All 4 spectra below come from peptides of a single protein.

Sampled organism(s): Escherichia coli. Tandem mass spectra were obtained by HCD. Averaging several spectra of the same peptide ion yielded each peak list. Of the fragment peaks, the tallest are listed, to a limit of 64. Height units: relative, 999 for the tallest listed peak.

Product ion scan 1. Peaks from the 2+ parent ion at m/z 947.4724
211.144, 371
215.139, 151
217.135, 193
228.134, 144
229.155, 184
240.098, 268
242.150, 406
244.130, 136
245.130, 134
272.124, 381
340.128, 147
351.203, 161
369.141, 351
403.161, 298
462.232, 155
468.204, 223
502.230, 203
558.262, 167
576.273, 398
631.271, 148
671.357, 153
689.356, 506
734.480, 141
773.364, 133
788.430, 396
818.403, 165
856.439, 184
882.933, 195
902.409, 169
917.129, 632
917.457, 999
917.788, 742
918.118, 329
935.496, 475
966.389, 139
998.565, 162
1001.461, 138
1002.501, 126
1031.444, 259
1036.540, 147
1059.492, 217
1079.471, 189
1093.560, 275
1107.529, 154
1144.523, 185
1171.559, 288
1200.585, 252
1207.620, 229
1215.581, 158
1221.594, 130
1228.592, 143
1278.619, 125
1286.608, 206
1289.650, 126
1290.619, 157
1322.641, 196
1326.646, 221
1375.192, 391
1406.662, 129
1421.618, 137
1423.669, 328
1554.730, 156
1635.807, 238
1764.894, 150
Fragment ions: y4 at 462.232, y5 at 576.273, y6 at 689.356, y7 at 788.430, y8 at 935.496, y9 at 1036.540, y10 at 1093.560, y11 at 1207.620, y12 at 1322.641, y13 at 1423.669, b2 at 211.144, y5-H2O at 558.262, y6-H2O at 671.357, y13-NH3 at 1406.662
Rank 1: IPLM[+15.9949]TDNGTFVINGTER, probability 99%

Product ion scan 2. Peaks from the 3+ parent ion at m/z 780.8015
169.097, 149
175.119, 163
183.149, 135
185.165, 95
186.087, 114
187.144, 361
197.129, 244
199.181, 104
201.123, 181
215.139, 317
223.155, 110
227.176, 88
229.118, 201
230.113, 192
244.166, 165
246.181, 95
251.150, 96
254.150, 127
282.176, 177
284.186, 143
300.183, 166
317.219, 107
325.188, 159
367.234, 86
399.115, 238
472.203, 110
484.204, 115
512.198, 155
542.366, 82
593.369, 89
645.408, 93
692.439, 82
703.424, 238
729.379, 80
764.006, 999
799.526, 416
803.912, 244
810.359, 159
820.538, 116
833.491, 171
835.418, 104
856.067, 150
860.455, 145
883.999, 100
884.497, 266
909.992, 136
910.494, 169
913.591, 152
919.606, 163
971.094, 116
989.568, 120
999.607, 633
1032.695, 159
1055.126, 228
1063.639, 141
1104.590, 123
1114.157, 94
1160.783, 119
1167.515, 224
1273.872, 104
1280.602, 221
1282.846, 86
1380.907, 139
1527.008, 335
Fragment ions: y2 at 246.181, y3 at 317.219, y5 at 593.369, y6 at 692.439, y7 at 820.538, y8 at 919.606, y9 at 1032.695, y10 at 1160.783, y11 at 1273.872, y14 at 1527.008, y14++ at 764.006, y15++ at 799.526, y16++ at 856.067, y17++ at 913.591, y18++ at 971.094, y19++ at 999.607, y20++ at 1063.639, y21++ at 1114.157, b2 at 215.139, y20-NH3++ at 1055.126, b2-H2O at 197.129, b3-H2O at 325.188, a2 at 187.144, int AP at 169.097, int QG at 186.087, int DL-CO at 201.123, int DL at 229.118, int TQ at 230.113, int PGV at 254.150, int PGVL at 367.234
Rank 1: ITQGDDLAPGVLKIVKVYLAVK, probability 99%

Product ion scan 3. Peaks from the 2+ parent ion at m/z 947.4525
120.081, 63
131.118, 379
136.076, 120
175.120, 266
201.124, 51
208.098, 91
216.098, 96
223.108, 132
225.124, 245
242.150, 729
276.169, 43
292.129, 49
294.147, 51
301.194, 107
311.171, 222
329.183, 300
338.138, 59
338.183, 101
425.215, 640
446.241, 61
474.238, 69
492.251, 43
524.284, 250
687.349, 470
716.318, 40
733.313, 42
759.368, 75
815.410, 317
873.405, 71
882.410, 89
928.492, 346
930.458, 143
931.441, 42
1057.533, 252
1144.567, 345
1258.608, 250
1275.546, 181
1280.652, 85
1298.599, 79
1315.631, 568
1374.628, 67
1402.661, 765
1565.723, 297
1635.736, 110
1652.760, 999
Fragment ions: y1 at 175.120, y2 at 338.183, y3 at 425.215, y4 at 524.284, y5 at 687.349, y6 at 815.410, y7 at 928.492, y8 at 1057.533, y9 at 1144.567, y10 at 1258.608, y11 at 1315.631, y12 at 1402.661, y13 at 1565.723, y14 at 1652.760, b2 at 242.150, b3 at 329.183, b4 at 492.251, y11-NH3 at 1298.599, y14-NH3 at 1635.736, b2-NH3 at 225.124, b3-H2O at 311.171, b4-H2O at 474.238, b7-NH3 at 733.313, int QS at 216.098, int QY at 292.129, int SYS at 338.138, imm Y at 136.076
Rank 1: IQSYSGNSELQYVSYR, probability 99%

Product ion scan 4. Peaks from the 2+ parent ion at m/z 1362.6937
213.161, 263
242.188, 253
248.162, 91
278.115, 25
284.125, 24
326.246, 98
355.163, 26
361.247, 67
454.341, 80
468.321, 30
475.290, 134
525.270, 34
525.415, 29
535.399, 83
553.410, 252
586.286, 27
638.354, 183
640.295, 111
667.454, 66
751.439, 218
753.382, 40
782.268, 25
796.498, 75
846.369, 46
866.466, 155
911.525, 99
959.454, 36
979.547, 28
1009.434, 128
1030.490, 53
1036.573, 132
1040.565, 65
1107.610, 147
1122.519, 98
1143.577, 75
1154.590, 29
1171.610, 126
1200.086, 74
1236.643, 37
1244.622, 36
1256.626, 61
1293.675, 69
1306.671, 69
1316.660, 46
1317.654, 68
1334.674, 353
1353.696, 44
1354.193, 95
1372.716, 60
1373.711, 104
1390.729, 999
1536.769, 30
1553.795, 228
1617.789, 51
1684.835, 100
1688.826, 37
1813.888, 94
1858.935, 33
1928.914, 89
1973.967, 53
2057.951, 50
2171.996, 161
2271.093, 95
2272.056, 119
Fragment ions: y2 at 248.162, y3 at 361.247, y4 at 475.290, y5 at 638.354, y6 at 751.439, y7 at 866.466, y8 at 979.547, y9 at 1036.573, y10 at 1107.610, y11 at 1236.643, y12 at 1293.675, y13 at 1390.729, y14 at 1553.795, y15 at 1684.835, y16 at 1813.888, y17 at 1928.914, y18 at 2057.951, y19 at 2171.996, y21++ at 1200.086, y22++ at 1256.626, b2 at 213.161, b3 at 326.246, b4 at 454.341, b5 at 553.410, b6 at 667.454, b7 at 796.498, b8 at 911.525, b9 at 1040.565, b10 at 1171.610, b11 at 1334.674, b14 at 1617.789, b15 at 1688.826, b17 at 1858.935, b18 at 1973.967, y13-H2O at 1372.716, y13-NH3 at 1373.711, y14-NH3 at 1536.769, b5-H2O at 535.399, b10-NH3 at 1154.590, b11-H2O at 1316.660, b11-NH3 at 1317.654, a5 at 525.415, a11 at 1306.671, precursor-H2O++ at 1353.696, precursor-NH3++ at 1354.193, int IK at 242.188, int YN at 278.115, int PGE at 284.125, int PGEA at 355.163, int PGEAGI at 525.270
Rank 1: IVIKVNEDEMYPGEAGIDIYNLTK, probability 99%

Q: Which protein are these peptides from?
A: DNA-directed RNA polymerase subunit beta (rpoB, P0A8V2).

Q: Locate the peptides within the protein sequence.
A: IQSYSGNSELQYVSYR (59-74), IPLMTDNGTFVINGTER (127-143), IVIKVNEDEMYPGEAGIDIYNLTK (732-755), ITQGDDLAPGVLKIVKVYLAVK (1036-1057).

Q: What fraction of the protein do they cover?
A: Covered residues: 79/1342 (6%).